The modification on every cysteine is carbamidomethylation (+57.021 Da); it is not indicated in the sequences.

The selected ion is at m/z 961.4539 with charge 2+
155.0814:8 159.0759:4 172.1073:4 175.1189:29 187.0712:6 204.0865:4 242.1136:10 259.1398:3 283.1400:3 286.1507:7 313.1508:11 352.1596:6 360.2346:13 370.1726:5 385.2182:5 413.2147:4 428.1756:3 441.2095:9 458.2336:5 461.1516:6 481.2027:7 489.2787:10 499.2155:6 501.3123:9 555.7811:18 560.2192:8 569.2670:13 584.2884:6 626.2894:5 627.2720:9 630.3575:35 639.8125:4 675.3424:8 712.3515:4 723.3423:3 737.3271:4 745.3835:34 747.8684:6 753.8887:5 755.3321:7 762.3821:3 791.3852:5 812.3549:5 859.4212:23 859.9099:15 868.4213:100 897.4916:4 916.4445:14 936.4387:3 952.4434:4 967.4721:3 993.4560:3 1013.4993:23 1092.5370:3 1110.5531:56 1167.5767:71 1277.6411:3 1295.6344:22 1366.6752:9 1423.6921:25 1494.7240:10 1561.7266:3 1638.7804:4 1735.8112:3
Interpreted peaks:
- 175.1189: y1
- 360.2346: y3
- 489.2787: y4
- 675.3424: y6
- 762.3821: y7
- 859.4212: y8
- 916.4445: y9
- 1013.4993: y10
- 1110.5531: y11
- 555.7811: y11^2
- 1167.5767: y12
- 584.2884: y12^2
- 1295.6344: y13
- 1366.6752: y14
- 1423.6921: y15
- 712.3515: y15^2
- 1494.7240: y16
- 747.8684: y16^2
- 791.3852: y17^2
- 1638.7804: y18
- 868.4213: y19^2
- 187.0712: b2
- 428.1756: b5
- 499.2155: b6
- 627.2720: b8
- 755.3321: b9
- 812.3549: b10
- 1092.5370: y11-18
- 639.8125: y13-17^2
- 859.9099: y19-17^2
- 481.2027: b6-18
- 737.3271: b9-18
- 159.0759: a2
- 952.4434: precursor-18^2
- 155.0814: int(PG)
- 242.1136: int(PGS)
- 283.1400: int(QGP)
- 313.1508: int(PGSA)
- 370.1726: int(PGSAG)
- 441.2095: int(PGSAGA)
Top hit: GEPGSAGAQGPPGPSGEEGKR (99%)
Precursor error: +0.3 ppm
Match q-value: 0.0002
Protein's organism: Canis lupus
Neutral mass: 1920.893 Da
Residues whose order the peaks leave open: G1-E2, G16-E17, G19-K20

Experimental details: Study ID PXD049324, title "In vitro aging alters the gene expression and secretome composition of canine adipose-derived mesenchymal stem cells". Source species: Canis lupus familiaris. Enzymatic digestion was performed using trypsin. The peptides were measured on Q Exactive Plus.